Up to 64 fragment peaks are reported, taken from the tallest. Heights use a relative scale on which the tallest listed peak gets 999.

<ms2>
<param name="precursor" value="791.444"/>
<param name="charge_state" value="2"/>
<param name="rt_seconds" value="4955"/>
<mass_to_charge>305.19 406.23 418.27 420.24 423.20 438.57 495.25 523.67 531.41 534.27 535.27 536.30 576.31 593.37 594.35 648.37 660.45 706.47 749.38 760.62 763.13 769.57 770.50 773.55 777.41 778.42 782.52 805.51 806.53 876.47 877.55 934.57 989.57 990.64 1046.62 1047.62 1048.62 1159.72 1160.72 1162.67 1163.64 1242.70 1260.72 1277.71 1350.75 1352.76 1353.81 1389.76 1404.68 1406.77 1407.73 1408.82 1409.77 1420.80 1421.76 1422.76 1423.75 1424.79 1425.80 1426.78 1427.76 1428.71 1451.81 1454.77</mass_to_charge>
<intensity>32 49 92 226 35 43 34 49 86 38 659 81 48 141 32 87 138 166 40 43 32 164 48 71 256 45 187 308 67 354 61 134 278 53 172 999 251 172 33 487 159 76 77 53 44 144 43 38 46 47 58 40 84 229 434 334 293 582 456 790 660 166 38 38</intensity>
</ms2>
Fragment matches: y(2)-NH3 305.19 | y(3)-NH3 406.23 | b(1) 420.24 | y(3) 423.20 | b(2) 535.27 | y(4) 536.30 | y(5)-NH3 576.31 | y(5) 593.37 | y(5) 13C 594.35 | b(3) 648.37 | y(6) 706.47 | a(4) 749.38 | b(4) 777.41 | b(4) 13C 778.42 | precursor-H2O++ 782.52 | y(7) 805.51 | y(7) 13C 806.53 | b(5) 876.47 | b(5) 13C 877.55 | y(8) 934.57 | b(6) 989.57 | b(6) 13C 990.64 | b(7) 1046.62 | y(9) 1047.62 | y(9) 13C 1048.62 | b(8) 1159.72 | b(8) 13C 1160.72 | y(10) 1162.67 | y(10) 13C 1163.64 | b(9)-H2O 1242.70 | b(9) 1260.72 | b(10)-H2O 1389.76 | b(10) 1407.73 | b(10) 13C 1408.82
Ranked matches:
1. [TMTpro]-DDLEVIGLTFR (prob. 99%)
Modifications: a TMTpro tag on the N-terminus
Chemical formula: C65[13C]7H117N15[15N]2O22
Calculated monoisotopic mass: 1580.8735 Da
Intensity explained: 53%
Backbone bonds with an ion: 10 of 10
Protein match: Arrestin-C (ARR3, P36575)
Residues the ladder does not order: none

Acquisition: The sample is from Homo sapiens. Sample conditions: material: retina (macular punch inferior to fovea); mixed in multiplex: post-mortem interval 12 h and 18 h, 7 donors; fraction: high pH fraction 23% acetonitrile. The proteins underwent trypsin digestion. For these measurements the instrument was Orbitrap Eclipse and fragmentation was done by CID. MS2 resolution: low (0.5 m/z tolerance).